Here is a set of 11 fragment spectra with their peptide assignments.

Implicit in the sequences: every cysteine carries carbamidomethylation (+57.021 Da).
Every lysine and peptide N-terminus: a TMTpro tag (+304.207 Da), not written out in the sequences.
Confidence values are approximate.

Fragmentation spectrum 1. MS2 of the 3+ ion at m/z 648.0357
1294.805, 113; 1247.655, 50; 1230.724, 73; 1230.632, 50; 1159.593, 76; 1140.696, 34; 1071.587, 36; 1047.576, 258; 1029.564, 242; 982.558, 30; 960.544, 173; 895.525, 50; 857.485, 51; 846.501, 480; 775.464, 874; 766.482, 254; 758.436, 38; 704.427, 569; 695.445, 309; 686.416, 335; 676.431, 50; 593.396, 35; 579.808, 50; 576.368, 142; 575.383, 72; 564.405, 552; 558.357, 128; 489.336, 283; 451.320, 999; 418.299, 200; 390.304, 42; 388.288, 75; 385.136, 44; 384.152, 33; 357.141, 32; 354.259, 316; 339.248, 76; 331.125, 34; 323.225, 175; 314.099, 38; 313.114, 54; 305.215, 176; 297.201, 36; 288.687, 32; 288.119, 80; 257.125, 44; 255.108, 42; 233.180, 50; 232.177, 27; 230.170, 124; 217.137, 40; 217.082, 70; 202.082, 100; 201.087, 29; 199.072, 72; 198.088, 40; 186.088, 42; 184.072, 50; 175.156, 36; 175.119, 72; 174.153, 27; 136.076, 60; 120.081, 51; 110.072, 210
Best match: LASQAANSEAMIK (confident)
Mods: only the fixed ones
Precursor mass error: +0.1 ppm
Matched intensity: 77%
Bonds covered: 12 of 12
Precursor neutral mass: 1941.085 Da
Residues whose order the peaks leave open: none
Peak assignments:
mz,ion
184.07,internal-NS-H2O
186.09,internal-AN
199.07,internal-SE-H2O
201.09,internal-EA
202.08,internal-NS
217.08,internal-SE
257.13,internal-AAN
288.12,internal-SEA
305.22,tag ion
313.11,internal-NSE-H2O
331.13,internal-NSE
390.30,a1
418.30,b1
451.32,y1
489.34,b2
558.36,b3-H2O
564.41,y2
576.37,b3
676.43,a4
686.42,b4-H2O
695.45,y3
704.43,b4
758.44,b5-NH3
766.48,y4
775.46,b5
846.50,b6
895.53,y5
960.54,b7
982.56,y6
1029.56,b8-H2O
1047.58,b8
1159.59,b9-NH3
1230.63,b10-NH3
1247.66,b10

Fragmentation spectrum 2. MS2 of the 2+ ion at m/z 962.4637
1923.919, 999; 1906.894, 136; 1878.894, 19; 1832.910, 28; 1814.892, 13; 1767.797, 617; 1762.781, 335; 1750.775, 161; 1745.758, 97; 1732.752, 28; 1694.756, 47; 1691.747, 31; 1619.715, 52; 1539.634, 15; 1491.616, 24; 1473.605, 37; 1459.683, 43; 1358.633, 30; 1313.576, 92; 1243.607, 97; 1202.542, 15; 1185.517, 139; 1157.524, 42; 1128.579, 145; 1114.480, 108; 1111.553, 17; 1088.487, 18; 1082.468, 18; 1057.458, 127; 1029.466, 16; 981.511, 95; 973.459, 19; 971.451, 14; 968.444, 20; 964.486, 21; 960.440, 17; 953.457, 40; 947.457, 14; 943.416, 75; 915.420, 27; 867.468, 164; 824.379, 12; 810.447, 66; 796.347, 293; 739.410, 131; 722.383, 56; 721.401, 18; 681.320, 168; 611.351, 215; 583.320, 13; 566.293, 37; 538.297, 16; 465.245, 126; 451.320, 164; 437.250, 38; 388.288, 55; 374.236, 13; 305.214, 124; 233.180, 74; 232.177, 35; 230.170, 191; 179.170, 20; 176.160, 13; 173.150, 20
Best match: CTDDFNGAQCK (confident)
Mods: only the fixed ones
Precursor mass error: +0.9 ppm
Matched intensity: 63%
Bonds covered: 10 of 10
Precursor neutral mass: 1922.913 Da
Residues whose order the peaks leave open: none
Peak assignments:
mz,ion
305.21,tag ion
437.25,a1
451.32,y1
465.25,b1
538.30,a2
566.29,b2
611.35,y2
681.32,b3
721.40,y3-H2O
722.38,y3-NH3
739.41,y3
796.35,b4
810.45,y4
867.47,y5
915.42,a5
943.42,b5
953.46,precursor-H2O^2+
964.49,y6-NH3
981.51,y6
1029.47,a6
1057.46,b6
1111.55,y7-NH3
1114.48,b7
1128.58,y7
1157.52,a8
1185.52,b8
1243.61,y8
1313.58,b9
1358.63,y9
1459.68,y10
1473.61,b10
1923.92,precursor

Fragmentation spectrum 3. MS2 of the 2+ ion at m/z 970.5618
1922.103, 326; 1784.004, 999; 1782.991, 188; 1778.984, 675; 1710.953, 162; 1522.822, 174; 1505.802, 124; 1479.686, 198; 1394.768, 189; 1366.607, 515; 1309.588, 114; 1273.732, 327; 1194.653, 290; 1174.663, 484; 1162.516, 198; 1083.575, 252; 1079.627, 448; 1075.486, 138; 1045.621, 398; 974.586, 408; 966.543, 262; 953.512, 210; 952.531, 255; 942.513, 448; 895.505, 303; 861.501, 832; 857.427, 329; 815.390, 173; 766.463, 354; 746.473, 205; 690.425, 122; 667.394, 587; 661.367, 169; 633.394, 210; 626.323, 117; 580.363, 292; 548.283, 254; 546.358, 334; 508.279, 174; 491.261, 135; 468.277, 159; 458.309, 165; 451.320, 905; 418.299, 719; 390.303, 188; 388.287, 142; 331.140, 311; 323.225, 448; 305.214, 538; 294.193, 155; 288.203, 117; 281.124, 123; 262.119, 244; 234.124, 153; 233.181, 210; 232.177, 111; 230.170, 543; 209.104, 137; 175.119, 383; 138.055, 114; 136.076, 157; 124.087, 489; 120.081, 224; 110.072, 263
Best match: LQSLDLAEVSEK (confident)
Mods: only the fixed ones
Precursor mass error: -1.7 ppm
Matched intensity: 44%
Bonds covered: 11 of 11
Precursor neutral mass: 1939.109 Da
Residues whose order the peaks leave open: none
Peak assignments:
mz,ion
305.21,tag ion
390.30,a1
418.30,b1
451.32,y1
546.36,b2
580.36,y2
633.39,b3
667.39,y3
746.47,b4
766.46,y4
861.50,b5
895.51,y5
966.54,y6
974.59,b6
1045.62,b7
1079.63,y7
1174.66,b8
1194.65,y8
1273.73,b9
1394.77,y10
1505.80,y11-NH3
1522.82,y11

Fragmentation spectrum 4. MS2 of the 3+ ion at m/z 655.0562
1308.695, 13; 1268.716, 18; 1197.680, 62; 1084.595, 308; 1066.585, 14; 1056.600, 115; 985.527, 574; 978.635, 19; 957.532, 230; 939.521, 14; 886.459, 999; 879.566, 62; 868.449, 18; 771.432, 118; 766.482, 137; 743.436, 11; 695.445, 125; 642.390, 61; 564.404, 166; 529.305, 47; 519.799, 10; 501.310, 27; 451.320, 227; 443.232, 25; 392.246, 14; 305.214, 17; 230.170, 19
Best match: SHLEDVVLAMLK (confident)
Mods: only the fixed ones
Precursor mass error: -0.1 ppm
Matched intensity: 98%
Bonds covered: 11 of 11
Precursor neutral mass: 1962.147 Da
Residues whose order the peaks leave open: none
Peak assignments:
mz,ion
305.21,tag ion
392.25,b1
451.32,y1
501.31,a2
529.31,b2
564.40,y2
642.39,b3
695.45,y3
743.44,a4
766.48,y4
771.43,b4
868.45,b5-H2O
879.57,y5
886.46,b5
957.53,a6
978.64,y6
985.53,b6
1056.60,a7
1066.59,b7-H2O
1084.60,b7
1197.68,b8
1268.72,b9

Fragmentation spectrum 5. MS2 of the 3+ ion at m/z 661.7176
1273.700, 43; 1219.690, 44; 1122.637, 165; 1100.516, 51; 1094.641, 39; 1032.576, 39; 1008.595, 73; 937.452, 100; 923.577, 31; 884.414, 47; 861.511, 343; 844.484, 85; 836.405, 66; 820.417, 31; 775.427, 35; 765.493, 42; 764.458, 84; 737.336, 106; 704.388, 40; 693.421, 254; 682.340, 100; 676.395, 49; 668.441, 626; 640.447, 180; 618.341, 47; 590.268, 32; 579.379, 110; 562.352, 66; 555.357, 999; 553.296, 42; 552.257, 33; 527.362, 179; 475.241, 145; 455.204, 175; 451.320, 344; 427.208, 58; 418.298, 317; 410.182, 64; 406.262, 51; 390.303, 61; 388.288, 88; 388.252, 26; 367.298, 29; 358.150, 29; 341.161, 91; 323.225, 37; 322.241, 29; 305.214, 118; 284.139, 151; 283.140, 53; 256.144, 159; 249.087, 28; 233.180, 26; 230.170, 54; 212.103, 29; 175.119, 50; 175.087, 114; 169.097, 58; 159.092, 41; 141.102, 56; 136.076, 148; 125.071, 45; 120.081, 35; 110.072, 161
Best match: LHIPWGNPANQK (confident)
Mods: only the fixed ones
Precursor mass error: -1.9 ppm
Matched intensity: 75%
Bonds covered: 11 of 11
Precursor neutral mass: 1982.131 Da
Residues whose order the peaks leave open: none
Peak assignments:
mz,ion
110.07,Imm-H
141.10,internal-PA-CO
159.09,Imm-W
169.10,internal-PA
212.10,internal-NP
256.14,internal-PW-CO
283.14,internal-NPA
284.14,internal-PW
305.21,tag ion
341.16,internal-PWG
358.15,internal-WGN
390.30,a1
418.30,b1
451.32,y1
455.20,internal-PWGN
527.36,a2
552.26,internal-PWGNP
555.36,b2
562.35,y2-NH3
579.38,y2
640.45,a3
668.44,b3
676.40,y3-NH3
693.42,y3
764.46,y4
765.49,b4
844.48,y5-NH3
861.51,y5
1008.60,b6
1032.58,y7
1094.64,a7
1122.64,b7
1219.69,b8
1273.70,b9-NH3

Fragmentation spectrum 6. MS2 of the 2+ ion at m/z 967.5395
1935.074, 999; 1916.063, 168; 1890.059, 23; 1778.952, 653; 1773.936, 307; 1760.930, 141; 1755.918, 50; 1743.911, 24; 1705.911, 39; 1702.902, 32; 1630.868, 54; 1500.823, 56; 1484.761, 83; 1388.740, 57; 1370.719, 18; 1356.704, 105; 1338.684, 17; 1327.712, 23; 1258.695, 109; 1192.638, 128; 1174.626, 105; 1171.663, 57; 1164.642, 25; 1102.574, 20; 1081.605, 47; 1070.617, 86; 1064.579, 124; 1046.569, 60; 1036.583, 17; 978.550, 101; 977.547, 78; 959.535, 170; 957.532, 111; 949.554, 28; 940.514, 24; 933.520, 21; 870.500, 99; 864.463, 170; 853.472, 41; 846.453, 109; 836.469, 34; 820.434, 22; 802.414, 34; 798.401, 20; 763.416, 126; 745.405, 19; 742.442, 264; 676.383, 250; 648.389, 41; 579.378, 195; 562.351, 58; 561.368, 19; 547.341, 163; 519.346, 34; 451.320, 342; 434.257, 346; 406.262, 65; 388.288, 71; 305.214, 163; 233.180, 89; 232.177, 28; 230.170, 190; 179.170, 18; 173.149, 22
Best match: ELESTLSQYQK (confident)
Mods: only the fixed ones
Precursor mass error: -0.5 ppm
Matched intensity: 52%
Bonds covered: 10 of 10
Precursor neutral mass: 1933.064 Da
Residues whose order the peaks leave open: none
Peak assignments:
mz,ion
305.21,tag ion
406.26,a1
434.26,b1
451.32,y1
519.35,a2
547.34,b2
561.37,y2-H2O
562.35,y2-NH3
579.38,y2
648.39,a3
676.38,b3
742.44,y3
745.41,b4-H2O
763.42,b4
836.47,a5
846.45,b5-H2O
853.47,y4-NH3
864.46,b5
870.50,y4
940.51,y5-NH3
949.55,a6
957.53,y5
959.54,b6-H2O
977.55,b6
1036.58,a7
1046.57,b7-H2O
1064.58,b7
1070.62,y6
1164.64,a8
1171.66,y7
1174.63,b8-H2O
1192.64,b8
1258.70,y8
1338.68,b9-NH3
1370.72,y9-NH3
1500.82,y10

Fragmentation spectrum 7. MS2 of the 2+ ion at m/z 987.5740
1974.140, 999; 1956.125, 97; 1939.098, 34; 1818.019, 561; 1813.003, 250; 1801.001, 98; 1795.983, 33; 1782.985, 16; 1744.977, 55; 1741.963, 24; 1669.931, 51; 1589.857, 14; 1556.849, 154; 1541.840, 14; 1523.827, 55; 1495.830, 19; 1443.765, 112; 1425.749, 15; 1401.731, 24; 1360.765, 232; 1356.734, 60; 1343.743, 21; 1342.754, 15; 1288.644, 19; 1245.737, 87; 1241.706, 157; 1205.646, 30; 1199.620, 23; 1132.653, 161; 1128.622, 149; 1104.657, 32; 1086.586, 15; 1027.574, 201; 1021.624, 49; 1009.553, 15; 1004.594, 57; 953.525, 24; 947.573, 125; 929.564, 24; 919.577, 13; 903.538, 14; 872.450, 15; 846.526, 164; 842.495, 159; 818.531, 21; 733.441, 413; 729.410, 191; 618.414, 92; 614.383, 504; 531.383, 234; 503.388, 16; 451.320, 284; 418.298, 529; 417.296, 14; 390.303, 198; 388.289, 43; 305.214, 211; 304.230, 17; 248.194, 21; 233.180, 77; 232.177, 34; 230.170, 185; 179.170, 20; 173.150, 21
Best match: ILSDLTGQLDYK (confident)
Mods: only the fixed ones
Precursor mass error: +0.2 ppm
Matched intensity: 75%
Bonds covered: 11 of 11
Precursor neutral mass: 1973.133 Da
Residues whose order the peaks leave open: none
Peak assignments:
mz,ion
305.21,tag ion
390.30,a1
418.30,b1
451.32,y1
503.39,a2
531.38,b2
614.38,y2
618.41,b3
729.41,y3
733.44,b4
818.53,a5
842.50,y4
846.53,b5
919.58,a6
929.56,b6-H2O
947.57,b6
953.53,y5-NH3
1004.59,b7
1027.57,y6
1104.66,a8
1128.62,y7
1132.65,b8
1241.71,y8
1245.74,b9
1342.75,b10-H2O
1343.74,b10-NH3
1356.73,y9
1360.77,b10
1425.75,y10-H2O
1443.77,y10
1495.83,a11
1523.83,b11
1556.85,y11
1974.14,precursor

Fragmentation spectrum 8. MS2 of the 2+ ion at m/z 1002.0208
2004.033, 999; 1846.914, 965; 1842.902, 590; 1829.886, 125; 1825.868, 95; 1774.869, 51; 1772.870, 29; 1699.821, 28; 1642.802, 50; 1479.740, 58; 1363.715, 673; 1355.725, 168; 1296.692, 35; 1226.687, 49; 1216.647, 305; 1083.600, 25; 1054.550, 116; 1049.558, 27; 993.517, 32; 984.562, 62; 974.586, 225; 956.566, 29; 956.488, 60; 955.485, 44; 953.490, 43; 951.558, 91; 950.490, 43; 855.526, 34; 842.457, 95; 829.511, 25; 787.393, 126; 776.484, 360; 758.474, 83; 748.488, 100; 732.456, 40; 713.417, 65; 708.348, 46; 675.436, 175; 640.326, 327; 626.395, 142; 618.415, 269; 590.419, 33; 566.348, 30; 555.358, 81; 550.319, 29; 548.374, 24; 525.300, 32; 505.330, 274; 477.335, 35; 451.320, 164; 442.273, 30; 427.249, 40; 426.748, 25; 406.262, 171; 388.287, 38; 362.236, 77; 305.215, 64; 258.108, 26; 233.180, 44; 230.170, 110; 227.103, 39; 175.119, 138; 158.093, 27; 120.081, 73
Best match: GYDFPAVLQWFAER (confident)
Mods: only the fixed ones
Precursor mass error: -0.1 ppm
Matched intensity: 24%
Bonds covered: 8 of 13
Precursor neutral mass: 2002.027 Da
Residues whose order the peaks leave open: P5-A6, L8-Q9, W10-E13
Peak assignments:
mz,ion
120.08,Imm-F
158.09,y1-NH3
175.12,y1
305.22,tag ion
362.24,b1
525.30,b2
640.33,b3
708.35,y5
787.39,b4
955.49,b6
993.52,precursor-NH3^2+
1054.55,b7
1216.65,y10
1363.72,y11

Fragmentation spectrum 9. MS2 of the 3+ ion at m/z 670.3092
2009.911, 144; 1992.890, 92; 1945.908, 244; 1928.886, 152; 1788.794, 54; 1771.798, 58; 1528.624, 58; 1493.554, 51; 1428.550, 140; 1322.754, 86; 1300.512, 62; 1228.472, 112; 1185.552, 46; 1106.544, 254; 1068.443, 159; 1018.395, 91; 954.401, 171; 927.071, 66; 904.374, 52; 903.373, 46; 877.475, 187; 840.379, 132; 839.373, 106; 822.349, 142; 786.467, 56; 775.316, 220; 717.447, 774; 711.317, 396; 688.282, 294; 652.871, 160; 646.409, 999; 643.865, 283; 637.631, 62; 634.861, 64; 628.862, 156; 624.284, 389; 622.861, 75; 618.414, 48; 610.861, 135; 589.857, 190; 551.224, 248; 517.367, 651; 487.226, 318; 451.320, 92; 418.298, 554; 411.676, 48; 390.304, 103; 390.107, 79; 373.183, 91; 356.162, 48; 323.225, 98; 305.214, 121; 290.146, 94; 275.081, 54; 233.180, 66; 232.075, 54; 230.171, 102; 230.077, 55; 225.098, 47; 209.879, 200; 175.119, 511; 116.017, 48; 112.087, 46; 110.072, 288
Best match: LVEACNDQSHNM[+15.9949]DR (confident)
Mods: oxidation on M12
Precursor mass error: -0.3 ppm
Matched intensity: 70%
Bonds covered: 12 of 13
Precursor neutral mass: 2007.906 Da
Residues whose order the peaks leave open: N11-M12
Peak assignments:
mz,ion
110.07,Imm-H
112.09,Imm-R-NH3
175.12,y1
225.10,internal-SH
230.08,internal-ND
232.08,internal-AC
275.08,internal-CN
290.15,y2
305.21,tag ion
373.18,y3-CH4SO
390.11,internal-CND
390.30,a1
418.30,b1
487.23,y4-CH4SO
517.37,b2
551.22,y4
618.41,a3
624.28,y5-CH4SO
646.41,b3
688.28,y5
711.32,y6-CH4SO
717.45,b4
775.32,y6
839.37,y7-CH4SO
877.48,b5
903.37,y7
904.37,y7 13C
954.40,y8-CH4SO
1018.40,y8
1068.44,y9-CH4SO
1106.54,b7
1228.47,y10-CH4SO
1428.55,y12-CH4SO

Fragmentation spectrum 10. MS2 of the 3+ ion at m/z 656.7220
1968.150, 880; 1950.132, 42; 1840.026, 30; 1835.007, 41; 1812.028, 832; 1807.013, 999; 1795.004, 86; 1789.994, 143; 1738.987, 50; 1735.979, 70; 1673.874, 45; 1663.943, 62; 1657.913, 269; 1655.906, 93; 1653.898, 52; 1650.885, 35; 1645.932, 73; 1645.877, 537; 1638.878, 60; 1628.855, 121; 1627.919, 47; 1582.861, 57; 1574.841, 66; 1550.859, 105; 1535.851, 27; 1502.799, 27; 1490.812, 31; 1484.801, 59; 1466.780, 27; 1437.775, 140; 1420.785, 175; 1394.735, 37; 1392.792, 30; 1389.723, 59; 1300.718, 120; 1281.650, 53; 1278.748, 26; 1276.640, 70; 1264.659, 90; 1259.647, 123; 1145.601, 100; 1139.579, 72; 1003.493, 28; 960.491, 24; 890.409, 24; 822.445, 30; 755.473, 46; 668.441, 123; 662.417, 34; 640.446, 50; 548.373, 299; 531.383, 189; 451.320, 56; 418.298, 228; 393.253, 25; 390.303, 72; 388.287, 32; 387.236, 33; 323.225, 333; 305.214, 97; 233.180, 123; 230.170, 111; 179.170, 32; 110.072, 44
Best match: LLHSENYVTKR (probable)
Mods: only the fixed ones
Precursor mass error: -0.4 ppm
Matched intensity: 26%
Bonds covered: 4 of 10
Precursor neutral mass: 1967.144 Da
Residues whose order the peaks leave open: E5-R11
Peak assignments:
mz,ion
110.07,Imm-H
305.21,tag ion
390.30,a1
418.30,b1
531.38,b2
640.45,a3
668.44,b3
755.47,b4
1300.72,y8
1437.78,y9
1550.86,y10
1968.15,precursor

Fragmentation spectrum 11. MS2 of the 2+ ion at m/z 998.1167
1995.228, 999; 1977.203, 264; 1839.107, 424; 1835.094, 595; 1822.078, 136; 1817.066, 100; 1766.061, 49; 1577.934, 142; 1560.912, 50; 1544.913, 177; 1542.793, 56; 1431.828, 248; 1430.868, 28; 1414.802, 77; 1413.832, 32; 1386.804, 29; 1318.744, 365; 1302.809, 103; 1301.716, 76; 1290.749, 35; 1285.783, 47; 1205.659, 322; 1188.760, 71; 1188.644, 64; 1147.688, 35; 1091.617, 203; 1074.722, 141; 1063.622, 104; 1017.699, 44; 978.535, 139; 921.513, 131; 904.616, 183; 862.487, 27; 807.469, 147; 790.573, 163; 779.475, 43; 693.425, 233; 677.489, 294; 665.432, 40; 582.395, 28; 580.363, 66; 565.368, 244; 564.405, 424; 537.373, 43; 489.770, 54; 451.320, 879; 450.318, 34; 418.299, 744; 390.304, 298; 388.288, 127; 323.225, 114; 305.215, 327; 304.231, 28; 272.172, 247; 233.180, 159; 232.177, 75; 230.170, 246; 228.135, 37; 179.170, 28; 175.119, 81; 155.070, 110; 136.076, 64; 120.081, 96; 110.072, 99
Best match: IFQNNGLNLLLK (confident)
Mods: only the fixed ones
Precursor mass error: +0.7 ppm
Matched intensity: 70%
Bonds covered: 11 of 11
Precursor neutral mass: 1994.219 Da
Residues whose order the peaks leave open: none
Peak assignments:
mz,ion
120.08,Imm-F
228.14,internal-LN
305.22,tag ion
390.30,a1
418.30,b1
451.32,y1
537.37,a2
564.41,y2
565.37,b2
665.43,a3
677.49,y3
693.43,b3
779.48,a4
790.57,y4
807.47,b4
904.62,y5
921.51,b5
978.54,b6
1017.70,y6
1063.62,a7
1074.72,y7
1091.62,b7
1188.64,b8-NH3
1188.76,y8
1205.66,b8
1285.78,y9-NH3
1290.75,a9
1301.72,b9-NH3
1302.81,y9
1318.74,b9
1414.80,b10-NH3
1430.87,y10
1431.83,b10
1544.91,b11
1560.91,y11-NH3
1577.93,y11
1995.23,precursor

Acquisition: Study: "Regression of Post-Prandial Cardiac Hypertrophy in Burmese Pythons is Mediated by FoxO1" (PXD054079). Sample species: Python bivittatus. Proteins were proteolysed with trypsin. Which instrument? Q Exactive HF-X. Fragment peaks have been charge-reduced to 1+ wherever their charge could be determined.